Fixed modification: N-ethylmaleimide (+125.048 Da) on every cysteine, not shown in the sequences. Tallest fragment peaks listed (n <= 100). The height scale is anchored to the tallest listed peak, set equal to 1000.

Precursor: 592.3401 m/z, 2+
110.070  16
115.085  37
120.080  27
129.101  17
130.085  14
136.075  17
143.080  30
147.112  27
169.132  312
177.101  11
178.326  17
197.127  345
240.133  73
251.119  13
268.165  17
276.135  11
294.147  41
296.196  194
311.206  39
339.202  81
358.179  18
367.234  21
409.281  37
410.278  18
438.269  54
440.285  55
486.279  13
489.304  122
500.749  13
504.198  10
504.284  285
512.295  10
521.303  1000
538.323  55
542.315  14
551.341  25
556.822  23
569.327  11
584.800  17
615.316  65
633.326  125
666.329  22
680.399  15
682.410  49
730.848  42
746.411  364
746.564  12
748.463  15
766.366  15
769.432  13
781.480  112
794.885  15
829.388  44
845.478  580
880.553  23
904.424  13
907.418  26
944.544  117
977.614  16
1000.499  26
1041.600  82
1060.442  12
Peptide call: AAPVVLEPIM[Oxidation]K (confidence 0.99)
Mods: oxidation on M10 | Molecular formula: C54H94N12O15S | Theoretical neutral mass: 1182.6682 Da | Share of listed intensity explained: 91% | Cleavages seen: 9 of 10 | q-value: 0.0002 | Precursor neutral mass: 1182.666 Da
Fragment assignments: a2 115.085, y1-H2O 129.101, y1-NH3 130.085, b2 143.080, y1 147.112, internal-PV-CO 169.132, internal-PV 197.127, b3 240.133, internal-APV 268.165, y2-H2O 276.135, y2 294.147, internal-PVV 296.196, a4 311.206, b4 339.202, internal-PIM[Oxidation] 358.179, internal-APVV 367.234, internal-PVVL 409.281, a5 410.278, b5 438.269, y4-CH4SO 440.285, y9-CH4SO(2+) 489.304, y4 504.284, y9-H2O(2+) 512.295, y9(2+) 521.303, internal-PVVLE 538.323, y10(2+) 556.822, y5-CH4SO 569.327, y5-H2O 615.316, y5 633.326, b7 680.399, y6-CH4SO 682.410, y6 746.411, y7-CH4SO 781.480, y7 845.478, y8-CH4SO 880.553, y8 944.544, y9 1041.600

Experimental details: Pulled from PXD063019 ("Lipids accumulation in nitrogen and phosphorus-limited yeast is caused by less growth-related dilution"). The study's record names Yarrowia lipolytica and Rhodotorula toruloides. Sample conditions: strain: IFO0880; material: cells; method: label-free data-dependent acquisition, Orbitrap Fusion Lumos. The peptides result from digestion with trypsin. The peptide ions were fragmented by HCD.